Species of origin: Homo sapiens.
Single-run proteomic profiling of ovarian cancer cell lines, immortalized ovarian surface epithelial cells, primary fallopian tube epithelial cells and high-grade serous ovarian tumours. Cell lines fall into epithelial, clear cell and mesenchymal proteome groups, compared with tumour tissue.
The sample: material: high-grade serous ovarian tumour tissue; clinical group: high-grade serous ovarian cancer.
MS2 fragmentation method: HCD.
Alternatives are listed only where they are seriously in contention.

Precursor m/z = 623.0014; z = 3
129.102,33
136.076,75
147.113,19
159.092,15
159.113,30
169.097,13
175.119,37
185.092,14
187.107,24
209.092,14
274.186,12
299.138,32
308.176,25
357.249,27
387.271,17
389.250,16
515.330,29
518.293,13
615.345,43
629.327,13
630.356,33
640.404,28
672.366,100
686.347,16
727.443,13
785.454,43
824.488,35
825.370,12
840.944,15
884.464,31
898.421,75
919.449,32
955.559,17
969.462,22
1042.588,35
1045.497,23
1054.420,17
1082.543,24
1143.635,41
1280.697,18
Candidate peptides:
#1 VSASELHTSGILGPETLR (confidence 99%)
Formula: C80H135N23O28 | Calculated mass: 1865.9847 Da | Precursor mass error: -1.2 ppm | Matched intensity: 48% | Bonds covered: 13 of 17 | Source protein: Epiplakin (EPPK1, P58107) | Organism: Homo sapiens
Ions assigned: 159.113 -> a2; 169.097 -> b2-H2O; 175.119 -> y1; 187.107 -> b2; 308.176 -> y5^2; 389.250 -> y3; 518.293 -> y4; 615.345 -> y5; 672.366 -> y6; 785.454 -> y7; 840.944 -> y16^2; 884.464 -> y17^2; 955.559 -> y9; 969.462 -> b10; 1042.588 -> y10; 1082.543 -> b11; 1143.635 -> y11; 1280.697 -> y12